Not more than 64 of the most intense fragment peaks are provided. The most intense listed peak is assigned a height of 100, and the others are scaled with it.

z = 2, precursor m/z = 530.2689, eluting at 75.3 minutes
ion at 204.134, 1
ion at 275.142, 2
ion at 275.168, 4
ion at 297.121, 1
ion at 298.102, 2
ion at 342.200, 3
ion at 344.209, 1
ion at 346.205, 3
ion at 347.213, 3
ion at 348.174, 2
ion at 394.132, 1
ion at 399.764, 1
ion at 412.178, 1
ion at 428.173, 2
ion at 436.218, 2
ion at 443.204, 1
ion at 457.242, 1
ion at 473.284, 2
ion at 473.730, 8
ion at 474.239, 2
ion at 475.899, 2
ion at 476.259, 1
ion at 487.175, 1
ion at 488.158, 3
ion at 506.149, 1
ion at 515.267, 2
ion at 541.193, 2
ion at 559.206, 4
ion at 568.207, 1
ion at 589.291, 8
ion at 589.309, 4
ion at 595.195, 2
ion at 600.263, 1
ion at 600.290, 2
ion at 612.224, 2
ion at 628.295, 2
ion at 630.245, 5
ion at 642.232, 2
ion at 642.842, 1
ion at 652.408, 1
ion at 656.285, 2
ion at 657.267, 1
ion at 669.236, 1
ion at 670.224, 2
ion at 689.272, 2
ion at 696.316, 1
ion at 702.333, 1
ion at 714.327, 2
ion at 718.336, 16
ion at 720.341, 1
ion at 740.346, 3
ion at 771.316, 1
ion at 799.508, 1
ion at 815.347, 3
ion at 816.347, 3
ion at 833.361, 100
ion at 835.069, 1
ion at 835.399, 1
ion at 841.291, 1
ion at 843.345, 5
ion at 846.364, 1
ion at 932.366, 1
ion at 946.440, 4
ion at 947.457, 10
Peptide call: LIDENEAAGK
Reliability: 99%
Elemental formula: C44H74N12O18
Intensity explained: 63%
Backbone bonds with an ion: 7 of 9
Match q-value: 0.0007
Protein: Ferritin (SAMN05444388_109126, A0A1M5S586)
Observed mass: 1058.523 Da
Residues whose order the peaks leave open: N5-E6, G9-K10
Assigned peaks:
204.134  y2
275.168  y3
342.200  b3
346.205  y4
457.242  y5-H2O
473.730  y9++
488.158  int(DENE)
589.291  y6
696.316  b6-H2O
714.327  b6
718.336  y7
815.347  y8-H2O
816.347  y8-NH3
833.361  y8
946.440  y9

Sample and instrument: Sampled organism(s): Flavobacterium johnsoniae. The protease used was trypsin. The instrument used was timsTOF Pro.